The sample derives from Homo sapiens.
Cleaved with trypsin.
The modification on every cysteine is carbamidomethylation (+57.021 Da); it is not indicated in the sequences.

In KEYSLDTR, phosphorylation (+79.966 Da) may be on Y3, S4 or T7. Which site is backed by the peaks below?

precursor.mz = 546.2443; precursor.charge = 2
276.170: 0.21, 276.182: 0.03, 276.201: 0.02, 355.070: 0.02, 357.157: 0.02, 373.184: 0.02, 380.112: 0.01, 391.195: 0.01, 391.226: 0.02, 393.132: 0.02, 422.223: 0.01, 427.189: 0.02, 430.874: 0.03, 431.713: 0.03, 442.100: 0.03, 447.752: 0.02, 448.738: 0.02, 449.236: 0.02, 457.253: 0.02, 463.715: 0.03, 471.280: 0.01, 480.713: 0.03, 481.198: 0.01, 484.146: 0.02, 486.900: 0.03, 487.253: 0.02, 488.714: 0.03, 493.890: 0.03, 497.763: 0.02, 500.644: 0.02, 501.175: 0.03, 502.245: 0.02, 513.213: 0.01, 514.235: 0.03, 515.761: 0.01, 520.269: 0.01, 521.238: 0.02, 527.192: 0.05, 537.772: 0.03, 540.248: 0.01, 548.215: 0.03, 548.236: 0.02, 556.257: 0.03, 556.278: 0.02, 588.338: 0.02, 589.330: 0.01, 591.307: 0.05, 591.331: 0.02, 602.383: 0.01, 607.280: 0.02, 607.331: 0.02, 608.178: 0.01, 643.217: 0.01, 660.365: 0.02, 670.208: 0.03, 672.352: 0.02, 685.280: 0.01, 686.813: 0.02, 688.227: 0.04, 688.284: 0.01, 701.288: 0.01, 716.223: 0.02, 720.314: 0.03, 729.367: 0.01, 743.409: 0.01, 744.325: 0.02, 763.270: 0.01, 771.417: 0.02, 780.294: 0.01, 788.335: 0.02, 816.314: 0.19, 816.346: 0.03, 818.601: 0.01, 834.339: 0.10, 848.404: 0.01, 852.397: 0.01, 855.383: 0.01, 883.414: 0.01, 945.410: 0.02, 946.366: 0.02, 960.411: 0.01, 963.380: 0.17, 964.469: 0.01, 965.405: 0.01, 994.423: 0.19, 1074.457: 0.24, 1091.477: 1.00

b3 at 501.175 and y5 at 591.307: consistent with Y3, not with S4. What is seen for y2 at 276.170, b3 at 501.175 and y5 at 591.307 fits Y3 and does not fit T7. Y3 carries the modification: KEY[Phospho]SLDTR.

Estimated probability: 99%
Matched peaks: 276.17 is y2, 373.18 is y3-18, 391.20 is y3, 484.15 is b3-17, 487.25 is y4-17, 501.18 is b3, 591.31 is y5, 701.29 is b5, 816.31 is b6, 834.34 is y6, 946.37 is y7-17, 963.38 is y7, 1091.48 is parent